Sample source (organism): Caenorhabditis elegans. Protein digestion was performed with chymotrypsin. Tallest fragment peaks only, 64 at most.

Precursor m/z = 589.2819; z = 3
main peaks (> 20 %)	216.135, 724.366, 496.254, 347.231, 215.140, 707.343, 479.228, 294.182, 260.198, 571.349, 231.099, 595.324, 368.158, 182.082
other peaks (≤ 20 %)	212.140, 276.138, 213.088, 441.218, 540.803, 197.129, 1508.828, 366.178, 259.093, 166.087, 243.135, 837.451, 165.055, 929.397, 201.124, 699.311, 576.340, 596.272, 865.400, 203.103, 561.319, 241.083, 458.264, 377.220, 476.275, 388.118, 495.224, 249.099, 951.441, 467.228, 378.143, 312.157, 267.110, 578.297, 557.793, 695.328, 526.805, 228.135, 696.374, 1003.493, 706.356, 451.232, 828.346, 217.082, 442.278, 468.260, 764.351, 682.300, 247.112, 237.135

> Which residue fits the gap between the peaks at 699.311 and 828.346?
It works out to 129.035, which fits glutamate (E) (residue mass 129.043).

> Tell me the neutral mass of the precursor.
The calculation (m/z − 1.00728) × 3 returns 1764.824 Da.

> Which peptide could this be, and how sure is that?
#1 KTEHVEITEEEM[Oxidation]KF	0.99

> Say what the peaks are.
| m/z | ion |
|---|---|
| 166.087 | y1 |
| 294.182 | y2 |
| 441.218 | y3 |
| 699.311 | y5 |
| 828.346 | y6 |
| 929.397 | y7 |
| 496.254 | b4 |
| 595.324 | b5 |
| 724.366 | b6 |
| 837.451 | b7 |
| 377.220 | y3-CH4SO |
| 764.351 | y6-CH4SO |
| 865.400 | y7-CH4SO |
| 695.328 | y11-H2O^2 |
| 212.140 | b2-H2O |
| 479.228 | b4-NH3 |
| 578.297 | b5-NH3 |
| 706.356 | b6-H2O |
| 707.343 | b6-NH3 |
| 468.260 | a4 |
| 696.374 | a6 |
| 366.178 | EHV internal |
| 368.158 | TEH internal |
| 467.228 | TEHV internal |
| 495.224 | EHVE internal |

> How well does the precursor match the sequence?
Calculation gives m/z 589.2819, hence an error of -0.1 ppm.

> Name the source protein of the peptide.
Gut-specific cysteine proteinase (cpr-1, P25807), residues 45 to 58.

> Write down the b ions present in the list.
b4, b5, b6 and b7.

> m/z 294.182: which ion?
For m/z 294.182, the assignment is y2: the last 2 residues (KF), charge 1+.